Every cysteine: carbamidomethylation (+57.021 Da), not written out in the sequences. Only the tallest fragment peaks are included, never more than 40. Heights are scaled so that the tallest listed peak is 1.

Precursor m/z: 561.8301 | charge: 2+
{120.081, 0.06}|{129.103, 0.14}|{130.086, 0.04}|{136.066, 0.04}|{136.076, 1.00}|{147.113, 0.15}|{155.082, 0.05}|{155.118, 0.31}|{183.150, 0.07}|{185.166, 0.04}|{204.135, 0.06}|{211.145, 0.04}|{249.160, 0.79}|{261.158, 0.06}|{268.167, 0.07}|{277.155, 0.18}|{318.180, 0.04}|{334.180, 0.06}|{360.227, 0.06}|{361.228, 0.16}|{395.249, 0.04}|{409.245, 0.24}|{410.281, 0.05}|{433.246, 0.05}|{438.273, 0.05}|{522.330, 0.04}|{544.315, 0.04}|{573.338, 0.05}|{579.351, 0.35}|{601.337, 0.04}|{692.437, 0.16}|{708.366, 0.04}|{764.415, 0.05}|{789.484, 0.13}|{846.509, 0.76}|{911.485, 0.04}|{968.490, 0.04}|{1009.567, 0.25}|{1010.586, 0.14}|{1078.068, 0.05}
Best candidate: IYGPIGIYVK [0.99]
Modified residues: none | Chemical formula: C56H87N11O13 | Matched intensity: 79% | Organism: Homo sapiens | Residues the ladder does not order: Y8-V9
Annotation:
136.076: immonium Y
249.160: a2
846.509: y8
579.351: y5
1009.567: y9
409.245: y3
277.155: b2
692.437: y6
147.113: y1
129.103: y1-H2O
789.484: y7
183.150: internal-PI-CO
268.167: internal-GPI
334.180: b3
433.246: internal-GIYV
573.338: a6
155.082: internal-GP
601.337: b6
211.145: internal-PI
130.086: y1-NH3
522.330: y4
395.249: y7^2
544.315: b5

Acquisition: The sample was sourced from Homo sapiens. Ions fragmented via HCD.